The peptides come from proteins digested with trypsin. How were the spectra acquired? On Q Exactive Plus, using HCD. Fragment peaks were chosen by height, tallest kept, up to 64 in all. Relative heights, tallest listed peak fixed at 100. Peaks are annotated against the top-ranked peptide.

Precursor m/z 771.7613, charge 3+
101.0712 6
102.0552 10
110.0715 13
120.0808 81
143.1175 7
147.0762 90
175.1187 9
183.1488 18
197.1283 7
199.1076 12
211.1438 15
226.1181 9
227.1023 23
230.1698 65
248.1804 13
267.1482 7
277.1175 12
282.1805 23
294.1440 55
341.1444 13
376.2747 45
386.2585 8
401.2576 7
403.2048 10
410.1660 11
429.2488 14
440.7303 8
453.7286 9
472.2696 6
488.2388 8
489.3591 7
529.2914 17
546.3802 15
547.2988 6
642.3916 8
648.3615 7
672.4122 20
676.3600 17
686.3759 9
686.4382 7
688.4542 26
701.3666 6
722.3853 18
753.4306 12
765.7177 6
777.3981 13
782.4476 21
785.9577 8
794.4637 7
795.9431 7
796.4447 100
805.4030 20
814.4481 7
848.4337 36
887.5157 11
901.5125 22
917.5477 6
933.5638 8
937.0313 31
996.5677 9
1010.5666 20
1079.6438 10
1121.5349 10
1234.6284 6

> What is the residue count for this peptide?
17 amino acid residues.

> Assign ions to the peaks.
147.0762 (y1 +Q), 294.1440 (y2 +F), 722.3853 (y6), 1079.6438 (y7 +K[+229.1629]), 472.2696 (b3 +[+229.1629]-GNA), 529.2914 (b4 +G), 676.3600 (b5 +F), 805.4030 (b6 +E), 1121.5349 (b9 +TSQ), 1234.6284 (b10 +I), 796.4447 (b11++ +K[+229.1629]), 901.5125 (b13++ +PI), 937.0313 (b14++ +A), 1010.5666 (b15++ +F), 277.1175 (y2-NH3), 648.3615 (a5), 183.1488 (internal PI-CO), 211.1438 (internal PI), 282.1805 (internal PIA), 429.2488 (internal PIAF), 686.4382 (internal SQIK[+229.1629]), 101.0712 (imm(Q)), 102.0552 (imm(E)), 120.0808 (imm(F)), 230.1698 (tag ion)

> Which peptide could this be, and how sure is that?
[+229.1629]-GNAGFETSQIK[+229.1629]PIAFFQ [99%]